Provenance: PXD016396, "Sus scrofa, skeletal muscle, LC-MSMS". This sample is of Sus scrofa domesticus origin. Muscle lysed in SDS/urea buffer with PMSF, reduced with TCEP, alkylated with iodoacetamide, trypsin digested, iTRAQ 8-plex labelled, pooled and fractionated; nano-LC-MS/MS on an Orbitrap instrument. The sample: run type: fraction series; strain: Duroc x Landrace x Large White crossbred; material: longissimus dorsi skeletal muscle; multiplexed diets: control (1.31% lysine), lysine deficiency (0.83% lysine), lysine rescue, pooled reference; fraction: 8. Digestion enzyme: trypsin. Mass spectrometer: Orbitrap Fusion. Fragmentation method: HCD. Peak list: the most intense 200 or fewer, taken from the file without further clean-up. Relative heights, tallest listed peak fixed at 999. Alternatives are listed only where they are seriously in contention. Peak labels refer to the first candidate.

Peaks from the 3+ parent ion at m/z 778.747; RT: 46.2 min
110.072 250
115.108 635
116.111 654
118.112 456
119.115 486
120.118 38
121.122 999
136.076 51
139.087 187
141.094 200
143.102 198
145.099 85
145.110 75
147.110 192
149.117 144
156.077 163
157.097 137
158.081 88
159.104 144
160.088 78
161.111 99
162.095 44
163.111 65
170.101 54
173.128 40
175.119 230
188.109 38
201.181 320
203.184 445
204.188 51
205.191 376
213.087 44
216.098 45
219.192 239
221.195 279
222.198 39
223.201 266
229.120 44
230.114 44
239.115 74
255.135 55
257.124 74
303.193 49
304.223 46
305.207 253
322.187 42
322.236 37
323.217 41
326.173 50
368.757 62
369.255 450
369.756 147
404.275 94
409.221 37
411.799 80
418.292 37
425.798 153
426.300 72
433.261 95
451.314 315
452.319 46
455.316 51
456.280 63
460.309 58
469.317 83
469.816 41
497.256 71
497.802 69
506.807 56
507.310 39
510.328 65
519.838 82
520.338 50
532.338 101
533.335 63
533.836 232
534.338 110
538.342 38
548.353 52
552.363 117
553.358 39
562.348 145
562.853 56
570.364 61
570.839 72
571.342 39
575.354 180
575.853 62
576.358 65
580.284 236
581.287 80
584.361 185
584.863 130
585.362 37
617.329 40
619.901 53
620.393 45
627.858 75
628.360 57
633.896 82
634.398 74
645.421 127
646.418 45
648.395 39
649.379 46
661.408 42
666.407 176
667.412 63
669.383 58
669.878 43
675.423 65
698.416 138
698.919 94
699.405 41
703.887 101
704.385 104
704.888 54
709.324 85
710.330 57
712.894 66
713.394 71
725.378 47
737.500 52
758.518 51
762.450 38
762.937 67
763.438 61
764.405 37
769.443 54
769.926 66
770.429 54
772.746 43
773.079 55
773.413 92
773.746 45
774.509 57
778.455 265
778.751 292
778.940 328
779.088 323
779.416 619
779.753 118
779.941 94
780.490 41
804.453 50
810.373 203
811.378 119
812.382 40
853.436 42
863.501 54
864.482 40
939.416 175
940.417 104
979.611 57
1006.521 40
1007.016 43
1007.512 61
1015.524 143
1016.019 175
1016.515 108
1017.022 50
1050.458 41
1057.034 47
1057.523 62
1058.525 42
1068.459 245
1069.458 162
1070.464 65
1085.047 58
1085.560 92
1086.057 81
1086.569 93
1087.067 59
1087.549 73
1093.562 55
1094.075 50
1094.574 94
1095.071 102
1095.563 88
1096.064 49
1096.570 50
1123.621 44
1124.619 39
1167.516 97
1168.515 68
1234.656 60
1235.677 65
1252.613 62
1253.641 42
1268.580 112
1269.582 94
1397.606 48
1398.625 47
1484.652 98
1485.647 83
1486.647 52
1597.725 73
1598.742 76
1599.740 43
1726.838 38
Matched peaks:
- 175.12: y1
- 322.19: y2
- 409.22: y3
- 580.28: y5
- 709.32: y6
- 810.37: y7
- 939.42: y8
- 1068.46: y9
- 1167.52: y10
- 1268.58: y11
- 1397.61: y12
- 1484.65: y13
- 1597.73: y14
- 737.50: b1
- 369.26: b1²⁺
- 425.80: b2²⁺
- 469.32: b3²⁺
- 533.84: b4²⁺
- 584.36: b5²⁺
- 633.90: b6²⁺
- 698.42: b7²⁺
- 762.94: b8²⁺
- 1050.46: y9-H2O
- 460.31: b3-H2O²⁺
- 575.35: b5-H2O²⁺
- 804.45: b9-H2O²⁺
- 772.75: parent-H2O³⁺
- 778.75: parent³⁺
- 115.11: reporter ion
- 116.11: reporter ion
- 118.11: reporter ion
- 119.12: reporter ion
- 120.12: reporter ion
- 121.12: reporter ion
- 369.76: b1²⁺ iso1
- 426.30: b2²⁺ iso1
- 469.82: b3²⁺ iso1
- 534.34: b4²⁺ iso1
- 575.85: b5-H2O²⁺ iso1
- 576.36: b5-H2O²⁺ iso2
- 581.29: y5 iso1
- 584.86: b5²⁺ iso1
- 585.36: b5²⁺ iso2
- 634.40: b6²⁺ iso1
- 698.92: b7²⁺ iso1
- 710.33: y6 iso1
- 763.44: b8²⁺ iso1
- 773.08: parent-H2O³⁺ iso1
- 773.41: parent-H2O³⁺ iso2
- 773.75: parent-H2O³⁺ iso3
- 779.09: parent³⁺ iso1
- 779.42: parent³⁺ iso2
- 779.75: parent³⁺ iso3
- 811.38: y7 iso1
- 812.38: y7 iso2
- 940.42: y8 iso1
- 1069.46: y9 iso1
- 1070.46: y9 iso2
- 1168.52: y10 iso1
- 1269.58: y11 iso1
- 1485.65: y13 iso1
- 1486.65: y13 iso2
- 1598.74: y14 iso1
- 1599.74: y14 iso2
Possible peptides:
1) [+304.2054]-K[+304.2054]LSETVEETEGNSFR, probability 0.99
Elemental formula: C86[13C]14H164N26[15N]2O35 | Calculated monoisotopic mass: 2333.2324 Da | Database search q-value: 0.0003 | Precursor neutral mass: 2333.219 Da